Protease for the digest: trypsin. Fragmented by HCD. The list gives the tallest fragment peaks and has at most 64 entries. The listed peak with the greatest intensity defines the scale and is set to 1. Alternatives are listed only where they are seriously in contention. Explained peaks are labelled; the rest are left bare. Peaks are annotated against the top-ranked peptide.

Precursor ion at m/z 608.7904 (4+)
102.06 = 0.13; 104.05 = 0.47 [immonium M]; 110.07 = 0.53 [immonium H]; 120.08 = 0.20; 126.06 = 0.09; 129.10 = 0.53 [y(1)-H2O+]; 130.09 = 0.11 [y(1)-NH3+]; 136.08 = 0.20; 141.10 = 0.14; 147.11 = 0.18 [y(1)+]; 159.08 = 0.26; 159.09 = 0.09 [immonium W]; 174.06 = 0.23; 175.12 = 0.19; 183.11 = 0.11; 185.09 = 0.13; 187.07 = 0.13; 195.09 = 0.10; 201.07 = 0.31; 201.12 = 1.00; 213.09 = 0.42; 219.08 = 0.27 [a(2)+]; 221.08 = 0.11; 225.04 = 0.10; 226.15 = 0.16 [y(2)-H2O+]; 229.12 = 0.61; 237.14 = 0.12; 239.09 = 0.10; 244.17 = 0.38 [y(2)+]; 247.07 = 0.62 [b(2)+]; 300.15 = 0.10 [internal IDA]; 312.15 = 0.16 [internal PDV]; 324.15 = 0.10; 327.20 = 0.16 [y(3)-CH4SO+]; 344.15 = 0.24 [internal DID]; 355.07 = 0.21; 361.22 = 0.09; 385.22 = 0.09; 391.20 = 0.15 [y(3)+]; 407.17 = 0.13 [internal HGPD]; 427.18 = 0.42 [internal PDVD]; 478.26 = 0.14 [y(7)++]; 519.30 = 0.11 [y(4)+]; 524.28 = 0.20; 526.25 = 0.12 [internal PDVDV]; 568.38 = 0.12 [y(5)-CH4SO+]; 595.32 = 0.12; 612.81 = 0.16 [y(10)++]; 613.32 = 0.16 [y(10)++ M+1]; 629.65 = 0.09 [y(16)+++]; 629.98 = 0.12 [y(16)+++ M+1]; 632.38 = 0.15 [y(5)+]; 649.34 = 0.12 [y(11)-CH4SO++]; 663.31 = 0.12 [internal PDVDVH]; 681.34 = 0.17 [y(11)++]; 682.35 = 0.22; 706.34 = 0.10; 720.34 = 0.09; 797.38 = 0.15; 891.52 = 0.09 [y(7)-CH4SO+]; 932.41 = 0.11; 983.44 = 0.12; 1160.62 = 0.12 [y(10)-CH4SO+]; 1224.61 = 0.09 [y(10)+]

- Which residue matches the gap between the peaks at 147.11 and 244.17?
  The gap amounts to 97.06; the matching residue is proline (P) at residue mass 97.05.

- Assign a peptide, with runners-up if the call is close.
  MDIDAPDVDVHGPDWHLKM[Oxidation]PK - 99%

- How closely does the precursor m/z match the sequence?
  Referenced to the computed m/z of 608.7898, the error is +1.0 ppm.